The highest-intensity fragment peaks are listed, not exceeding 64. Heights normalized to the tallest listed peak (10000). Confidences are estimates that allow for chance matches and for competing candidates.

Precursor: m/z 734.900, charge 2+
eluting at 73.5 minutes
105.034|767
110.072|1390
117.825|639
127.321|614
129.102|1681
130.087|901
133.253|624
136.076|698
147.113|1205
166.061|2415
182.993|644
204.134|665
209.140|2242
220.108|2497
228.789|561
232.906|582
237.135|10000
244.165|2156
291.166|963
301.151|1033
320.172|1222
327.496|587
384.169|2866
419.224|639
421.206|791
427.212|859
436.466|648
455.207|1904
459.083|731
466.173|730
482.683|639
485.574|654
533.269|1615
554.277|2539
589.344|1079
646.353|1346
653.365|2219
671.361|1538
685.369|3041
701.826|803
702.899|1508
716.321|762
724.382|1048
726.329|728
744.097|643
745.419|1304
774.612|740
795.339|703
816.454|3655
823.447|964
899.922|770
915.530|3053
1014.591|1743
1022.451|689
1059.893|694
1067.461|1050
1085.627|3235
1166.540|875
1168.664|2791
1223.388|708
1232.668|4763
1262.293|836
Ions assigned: 147.113 y_1 +K | 204.134 y_2 +G | 291.166 y_3 +S | 419.224 y_4 +Q | 533.269 y_5 +N | 646.353 y_6 +I | 745.419 y_7 +V | 816.454 y_8 +A | 915.530 y_9 +V | 1014.591 y_10 +V | 1085.627 y_11 +A | 1232.668 y_12 +M(ox) | 685.369 y_13++ +H | 237.135 b_2 +VH | 384.169 b_3 +M(ox) | 455.207 b_4 +A | 554.277 b_5 +V | 724.382 b_7 +VA | 823.447 b_8 +V | 129.102 y_1-H2O | 130.087 y_1-NH3 | 1168.664 y_12-CH4SO | 653.365 y_13-CH4SO++ | 320.172 b_3-CH4SO | 589.344 b_6-CH4SO | 209.140 a_2 | 427.212 a_4 | 702.899 precursor-CH4SO++ | 110.072 immonium H
Best hit: VHM(ox)AVVAVINQSGK (0.99)
Molecular formula: C63H109N19O19S
Monoisotopic mass: 1467.7868 Da
Share of listed intensity explained: 68%
Protein match: Kinesin-like protein Klp10A (Klp10A, Q960Z0)
Residues: 19-32
Taxon: Drosophila melanogaster
Precursor neutral mass: 1467.785 Da
Stretches of unproven order: none

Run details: Organism: Drosophila melanogaster. The sample: strain: S2R+; material: cells; genotype: control knockdown (lacZ dsRNA). Protein digestion was performed with trypsin. Instrument used: Q Exactive Plus. Fragmentation used: HCD.